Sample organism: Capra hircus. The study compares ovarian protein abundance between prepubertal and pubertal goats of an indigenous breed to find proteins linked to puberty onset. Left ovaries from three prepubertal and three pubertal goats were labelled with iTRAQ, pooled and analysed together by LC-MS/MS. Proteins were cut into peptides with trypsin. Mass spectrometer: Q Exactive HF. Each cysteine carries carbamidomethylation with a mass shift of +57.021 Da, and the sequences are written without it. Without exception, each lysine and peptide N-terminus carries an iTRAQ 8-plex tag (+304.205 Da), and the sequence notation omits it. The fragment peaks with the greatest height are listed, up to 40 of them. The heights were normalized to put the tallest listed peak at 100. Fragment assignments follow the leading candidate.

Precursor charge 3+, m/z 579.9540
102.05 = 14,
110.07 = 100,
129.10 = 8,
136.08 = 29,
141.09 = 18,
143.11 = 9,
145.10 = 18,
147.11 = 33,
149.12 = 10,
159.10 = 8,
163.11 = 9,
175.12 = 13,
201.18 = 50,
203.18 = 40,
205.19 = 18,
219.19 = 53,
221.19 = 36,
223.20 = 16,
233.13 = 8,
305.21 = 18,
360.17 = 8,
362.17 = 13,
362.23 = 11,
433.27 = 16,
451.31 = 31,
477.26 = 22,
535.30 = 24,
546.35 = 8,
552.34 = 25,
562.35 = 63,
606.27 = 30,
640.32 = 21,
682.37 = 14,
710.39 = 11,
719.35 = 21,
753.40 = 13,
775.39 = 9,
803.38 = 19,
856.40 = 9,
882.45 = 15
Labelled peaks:
y1 +R: 175.12
y5: 606.27
y6 +L: 719.35
y7 +H: 856.40
b2 +TE: 535.30
b3 +F: 682.37
b4 +A: 753.40
b5 +E: 882.45
immonium E: 102.05
immonium H: 110.07
intact tag: 305.21
Proposed sequence: TEFAEHLGEMNR
Match confidence: 99%
Calculated mass: 1736.8459 Da | Explained intensity: 30% | Order not fixed by the main ion series: T1-E2, G8-N11